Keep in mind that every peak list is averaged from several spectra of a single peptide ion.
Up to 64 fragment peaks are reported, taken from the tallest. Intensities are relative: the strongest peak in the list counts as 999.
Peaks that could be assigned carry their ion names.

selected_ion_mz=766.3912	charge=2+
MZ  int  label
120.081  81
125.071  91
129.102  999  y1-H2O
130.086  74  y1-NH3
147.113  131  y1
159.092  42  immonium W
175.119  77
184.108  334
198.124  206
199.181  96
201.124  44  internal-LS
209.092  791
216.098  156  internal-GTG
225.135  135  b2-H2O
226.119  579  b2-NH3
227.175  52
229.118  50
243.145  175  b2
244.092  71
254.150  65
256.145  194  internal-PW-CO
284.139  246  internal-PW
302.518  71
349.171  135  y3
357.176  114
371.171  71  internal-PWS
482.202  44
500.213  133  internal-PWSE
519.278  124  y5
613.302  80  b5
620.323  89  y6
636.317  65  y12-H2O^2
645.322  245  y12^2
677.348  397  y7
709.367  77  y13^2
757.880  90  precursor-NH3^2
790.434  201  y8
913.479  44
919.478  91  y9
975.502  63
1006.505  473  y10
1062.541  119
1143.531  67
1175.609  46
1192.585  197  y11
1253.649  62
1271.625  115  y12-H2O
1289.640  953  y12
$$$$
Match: NKPWSEIGTGLSDK, secure, 99%
Mods: none
Calculated mass: 1530.7678 Da
Matched intensity: 71%
Protein: Hydrogenase-1 large chain (hyaB, P0ACD8)
Position in protein: 286-299
Stretches of unproven order: G10-L11, S12-D13

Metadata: Sample origin: Escherichia coli. The peptide ions were fragmented by HCD.